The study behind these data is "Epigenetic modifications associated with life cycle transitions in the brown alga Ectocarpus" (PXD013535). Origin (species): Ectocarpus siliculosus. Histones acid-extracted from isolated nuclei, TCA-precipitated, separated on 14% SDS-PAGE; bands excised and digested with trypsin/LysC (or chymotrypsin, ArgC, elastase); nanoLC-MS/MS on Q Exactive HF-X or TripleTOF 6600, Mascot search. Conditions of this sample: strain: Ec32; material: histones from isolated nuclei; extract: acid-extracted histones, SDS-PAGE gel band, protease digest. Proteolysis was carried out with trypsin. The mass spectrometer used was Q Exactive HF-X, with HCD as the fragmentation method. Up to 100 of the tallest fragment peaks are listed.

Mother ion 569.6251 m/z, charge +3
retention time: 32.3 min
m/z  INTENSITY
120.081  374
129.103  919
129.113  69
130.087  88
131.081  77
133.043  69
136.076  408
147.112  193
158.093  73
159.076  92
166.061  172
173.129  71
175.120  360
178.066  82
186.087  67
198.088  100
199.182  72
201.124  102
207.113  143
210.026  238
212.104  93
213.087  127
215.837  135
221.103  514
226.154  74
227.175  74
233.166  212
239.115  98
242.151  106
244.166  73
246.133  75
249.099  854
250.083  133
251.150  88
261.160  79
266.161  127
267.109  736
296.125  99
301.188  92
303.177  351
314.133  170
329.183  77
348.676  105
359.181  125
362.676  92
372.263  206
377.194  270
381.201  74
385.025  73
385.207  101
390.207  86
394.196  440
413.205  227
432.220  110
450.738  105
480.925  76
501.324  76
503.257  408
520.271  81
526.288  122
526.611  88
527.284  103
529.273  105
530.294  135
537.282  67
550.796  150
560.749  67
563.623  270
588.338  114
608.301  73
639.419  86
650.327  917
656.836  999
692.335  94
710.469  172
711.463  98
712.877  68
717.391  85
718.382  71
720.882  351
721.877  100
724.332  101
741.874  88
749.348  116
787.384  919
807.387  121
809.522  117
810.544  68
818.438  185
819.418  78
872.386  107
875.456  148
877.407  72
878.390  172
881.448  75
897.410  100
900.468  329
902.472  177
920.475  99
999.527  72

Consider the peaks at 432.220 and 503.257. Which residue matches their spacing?
Observed 71.037, residue mass 71.037, matched to alanine (A).

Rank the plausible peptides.
  EHKPDTVIHFAEQR (prob. 99%)

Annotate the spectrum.
656.836	y11++
787.384	y6
650.327	y5
249.099	b2-H2O
267.109	b2
394.196	y6++
503.257	y4
120.081	F immonium
175.120	y1
303.177	y2
720.882	y12++
900.468	y7
377.194	b3-H2O
563.623	parent-H2O+++
413.205	internal PDTV
902.472	b8-H2O
314.133	internal PDT
550.796	y9++
266.161	internal HK
213.087	internal PD
526.288	internal PDTVI
432.220	y3
529.273	b9++
450.738	y7++
201.124	internal TV
920.475	b8
296.125	internal PDT-H2O
239.115	a2
251.150	internal IH
526.611	y13+++
520.271	b9-H2O++
480.925	y12+++
226.154	internal KP
158.093	y1-NH3
999.527	y8
173.129	internal TV-CO
129.113	R immonium
Probable co-eluting peptide: GTGLVAAPVPKK, charge 2, m/z 569.35; its peaks: y1 147.112, b2 159.076, b4 329.183, y3 372.263, y6 639.419, y8 809.522